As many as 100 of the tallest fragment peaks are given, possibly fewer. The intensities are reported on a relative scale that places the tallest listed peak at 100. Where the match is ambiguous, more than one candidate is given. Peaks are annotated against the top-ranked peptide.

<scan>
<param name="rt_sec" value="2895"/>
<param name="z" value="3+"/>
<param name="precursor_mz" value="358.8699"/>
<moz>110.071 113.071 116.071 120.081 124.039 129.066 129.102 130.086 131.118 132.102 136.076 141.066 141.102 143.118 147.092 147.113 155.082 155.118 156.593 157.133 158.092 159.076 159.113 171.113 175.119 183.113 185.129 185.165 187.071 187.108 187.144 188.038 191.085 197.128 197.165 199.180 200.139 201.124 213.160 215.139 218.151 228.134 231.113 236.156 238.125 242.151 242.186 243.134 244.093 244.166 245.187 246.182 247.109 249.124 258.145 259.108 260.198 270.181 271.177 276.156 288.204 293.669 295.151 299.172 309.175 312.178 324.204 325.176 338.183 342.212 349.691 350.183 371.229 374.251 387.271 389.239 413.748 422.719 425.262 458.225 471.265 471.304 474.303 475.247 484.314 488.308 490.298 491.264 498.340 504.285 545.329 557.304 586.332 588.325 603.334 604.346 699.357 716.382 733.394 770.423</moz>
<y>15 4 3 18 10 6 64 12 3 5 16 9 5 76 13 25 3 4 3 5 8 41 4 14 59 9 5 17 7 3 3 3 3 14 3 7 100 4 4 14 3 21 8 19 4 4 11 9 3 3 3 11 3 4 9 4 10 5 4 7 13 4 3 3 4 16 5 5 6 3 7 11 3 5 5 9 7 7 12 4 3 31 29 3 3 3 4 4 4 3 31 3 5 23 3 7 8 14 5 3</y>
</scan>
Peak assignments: 175.119 y1 +R | 374.251 y3 +AK | 471.304 y4 +P | 236.156 y4(2+) | 586.332 y5 +D | 293.669 y5(2+) | 733.394 y6 +F | 213.160 b2 +VI | 158.092 y1-17 | 422.719 y7-18(2+) | 471.265 b4-18 | 185.165 a2 | 120.081 immonium F
ID: VIEFDPAKR (99%)
PTMs: none; Chemical formula: C49H79N13O14; Monoisotopic mass: 1073.5869 Da; Error: +0.9 ppm; Matched intensity: 17%; Bonds covered: 6 of 8; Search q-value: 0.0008; Residues whose order the peaks leave open: V1-I2, A7-K8
Probably co-isolated: DAGLQYLHR, 3+, precursor 358.19. Ions: 187.071 b2 | 244.093 b3 | 312.178 y2 | 425.262 y3 | 588.325 y4 | 716.382 y5

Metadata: Proteins were proteolysed with trypsin. Instrument: Orbitrap Exploris 480; fragmentation: HCD.